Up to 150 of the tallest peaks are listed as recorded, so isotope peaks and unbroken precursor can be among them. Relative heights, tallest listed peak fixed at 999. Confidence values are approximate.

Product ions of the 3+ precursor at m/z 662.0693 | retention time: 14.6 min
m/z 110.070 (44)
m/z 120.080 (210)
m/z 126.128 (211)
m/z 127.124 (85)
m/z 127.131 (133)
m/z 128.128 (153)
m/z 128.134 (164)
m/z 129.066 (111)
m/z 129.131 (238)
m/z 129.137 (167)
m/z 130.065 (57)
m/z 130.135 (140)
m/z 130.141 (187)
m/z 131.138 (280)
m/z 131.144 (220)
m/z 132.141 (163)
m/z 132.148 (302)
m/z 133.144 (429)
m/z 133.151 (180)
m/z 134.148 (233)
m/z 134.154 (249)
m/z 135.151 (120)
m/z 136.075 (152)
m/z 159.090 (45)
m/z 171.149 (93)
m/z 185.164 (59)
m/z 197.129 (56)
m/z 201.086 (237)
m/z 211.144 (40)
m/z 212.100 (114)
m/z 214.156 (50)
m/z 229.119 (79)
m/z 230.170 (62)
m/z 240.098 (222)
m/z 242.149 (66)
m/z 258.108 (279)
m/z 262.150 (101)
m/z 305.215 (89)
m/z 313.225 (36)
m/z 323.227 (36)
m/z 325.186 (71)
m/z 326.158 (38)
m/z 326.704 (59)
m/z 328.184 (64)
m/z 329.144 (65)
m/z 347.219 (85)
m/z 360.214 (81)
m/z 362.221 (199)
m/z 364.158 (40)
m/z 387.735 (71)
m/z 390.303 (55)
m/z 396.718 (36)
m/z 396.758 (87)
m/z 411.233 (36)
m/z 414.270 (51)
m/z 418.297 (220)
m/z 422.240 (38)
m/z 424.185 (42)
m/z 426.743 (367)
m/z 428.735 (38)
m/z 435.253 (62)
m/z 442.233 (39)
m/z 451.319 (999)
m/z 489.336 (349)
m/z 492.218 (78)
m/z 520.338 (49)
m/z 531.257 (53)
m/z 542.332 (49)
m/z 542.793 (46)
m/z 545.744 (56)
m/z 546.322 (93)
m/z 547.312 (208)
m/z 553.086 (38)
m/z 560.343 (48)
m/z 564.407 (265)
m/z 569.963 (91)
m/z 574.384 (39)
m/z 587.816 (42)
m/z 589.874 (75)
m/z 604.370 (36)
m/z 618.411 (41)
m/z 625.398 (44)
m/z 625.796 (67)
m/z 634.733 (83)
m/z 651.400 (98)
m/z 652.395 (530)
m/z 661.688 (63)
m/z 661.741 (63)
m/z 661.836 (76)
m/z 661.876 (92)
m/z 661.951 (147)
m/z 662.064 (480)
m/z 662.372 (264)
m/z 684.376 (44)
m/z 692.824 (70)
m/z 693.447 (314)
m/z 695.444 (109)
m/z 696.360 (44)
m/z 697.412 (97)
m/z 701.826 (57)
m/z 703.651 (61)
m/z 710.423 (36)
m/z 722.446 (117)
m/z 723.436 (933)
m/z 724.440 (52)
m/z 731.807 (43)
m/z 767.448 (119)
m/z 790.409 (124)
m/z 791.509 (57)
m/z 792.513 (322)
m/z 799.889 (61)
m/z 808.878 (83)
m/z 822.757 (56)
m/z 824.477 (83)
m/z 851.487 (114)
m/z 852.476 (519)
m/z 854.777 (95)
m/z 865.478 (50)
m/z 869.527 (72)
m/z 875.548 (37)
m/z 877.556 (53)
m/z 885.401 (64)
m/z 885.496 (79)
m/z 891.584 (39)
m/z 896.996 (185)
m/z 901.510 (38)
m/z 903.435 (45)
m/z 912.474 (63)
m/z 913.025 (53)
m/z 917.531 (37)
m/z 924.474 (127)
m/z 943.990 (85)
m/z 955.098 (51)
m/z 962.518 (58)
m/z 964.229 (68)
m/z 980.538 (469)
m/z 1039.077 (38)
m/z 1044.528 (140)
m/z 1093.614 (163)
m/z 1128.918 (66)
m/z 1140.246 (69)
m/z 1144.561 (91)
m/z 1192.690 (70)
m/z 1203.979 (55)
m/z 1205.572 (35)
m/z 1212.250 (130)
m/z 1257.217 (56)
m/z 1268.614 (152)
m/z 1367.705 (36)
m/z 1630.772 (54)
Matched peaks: 126.128 [tag reporter], 127.124 [tag reporter], 127.131 [tag reporter], 128.128 [tag reporter], 128.134 [tag reporter], 129.131 [tag reporter], 129.137 [tag reporter], 130.135 [tag reporter], 130.141 [tag reporter], 131.138 [tag reporter], 131.144 [tag reporter], 132.141 [tag reporter], 132.148 [tag reporter], 133.144 [tag reporter], 133.151 [tag reporter], 134.148 [tag reporter], 134.154 [tag reporter], 135.151 [tag reporter], 136.075 [imm. Y], 201.086 [internal AE], 214.156 [internal QL-28], 229.119 [internal VE], 240.098 [internal EQ-18], 242.149 [internal QL], 258.108 [internal EQ], 305.215 [intact tag], 328.184 [internal VVE], 329.144 [internal AEQ], 347.219 [y3^2], 390.303 [a1], 396.758 [y4^2], 418.297 [b1], 451.319 [y1], 489.336 [b2], 564.407 [y2], 652.395 [b3], 662.064 [p^3], 693.447 [y3], 695.444 [a4], 723.436 [b4], 724.440 [b4 isotope], 792.513 [y4], 824.477 [a5], 852.476 [b5], 891.584 [y5], 962.518 [b6-18], 980.538 [b6], 1093.614 [b7], 1192.690 [b8]
Candidate sequences:
* [TMTpro]-LAYAEQLVVELK[TMTpro]: almost certain
Elemental formula: C80[13C]14H156N16[15N]4O25
Precursor mass error: -2.1 ppm
Explained intensity: 59%
From protein: Golgin subfamily B member 1 (GOLGB1, Q14789)
Position in protein: 54-65
Measured neutral mass: 1983.186 Da

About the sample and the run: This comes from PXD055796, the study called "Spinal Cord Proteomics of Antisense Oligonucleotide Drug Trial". The sample is from Homo sapiens. Sample details: run type: fraction series; material: spinal cord tissue; extract: high-pH reversed-phase peptide fraction; fraction: 06. The enzyme used for digestion was trypsin. Spectra were acquired by HCD fragmentation; the instrument was Orbitrap Astral.